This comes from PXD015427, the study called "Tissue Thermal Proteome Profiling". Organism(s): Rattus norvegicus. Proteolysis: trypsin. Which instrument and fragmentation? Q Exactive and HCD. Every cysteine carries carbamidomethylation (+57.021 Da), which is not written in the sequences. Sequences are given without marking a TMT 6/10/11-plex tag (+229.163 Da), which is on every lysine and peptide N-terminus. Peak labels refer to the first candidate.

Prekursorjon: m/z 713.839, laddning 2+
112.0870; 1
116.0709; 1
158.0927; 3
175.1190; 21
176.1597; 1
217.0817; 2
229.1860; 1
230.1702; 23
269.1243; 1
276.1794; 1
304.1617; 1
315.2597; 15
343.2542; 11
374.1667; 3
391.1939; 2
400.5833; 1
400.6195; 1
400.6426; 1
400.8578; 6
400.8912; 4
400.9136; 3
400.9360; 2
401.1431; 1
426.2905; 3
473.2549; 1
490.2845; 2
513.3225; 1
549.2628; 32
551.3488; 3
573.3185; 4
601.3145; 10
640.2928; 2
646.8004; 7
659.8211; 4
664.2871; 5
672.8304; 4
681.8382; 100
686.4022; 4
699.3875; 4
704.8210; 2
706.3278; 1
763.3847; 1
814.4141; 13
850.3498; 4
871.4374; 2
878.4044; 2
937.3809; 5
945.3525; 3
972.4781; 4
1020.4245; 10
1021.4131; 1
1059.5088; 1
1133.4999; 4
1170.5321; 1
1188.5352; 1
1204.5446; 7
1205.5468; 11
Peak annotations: 112.0870 is imm(R-17), 158.0927 is y1-17, 175.1190 is y1, 230.1702 is whole tag, 304.1617 is y2, 315.2597 is a1, 343.2542 is b1, 374.1667 is y3-17, 391.1939 is y3, 426.2905 is b2-64, 490.2845 is b2, 513.3225 is b3-64, 549.2628 is y5, 664.2871 is y6, 681.8382 is parent-64^2, 699.3875 is b5-64, 704.8210 is parent-18^2, 763.3847 is b5, 814.4141 is b6-64, 850.3498 is y8, 871.4374 is b7-64, 878.4044 is b6, 937.3809 is y9, 972.4781 is b8-64, 1020.4245 is y10-64, 1059.5088 is b9-64
Peptide matches: {"LM(+15.99)SGEDGTSER": "99%"}
Chemical formula: C53[13C]4H96N15[15N]O24S | Share of listed intensity explained: 74% | From protein: LIM and calponin homology domains 1 (Limch1, A0A8I5XVC5) | Residues: 845-855 | Observed mass: 1425.663 Da | Residues whose order the peaks leave open: G4-E5, G7-T8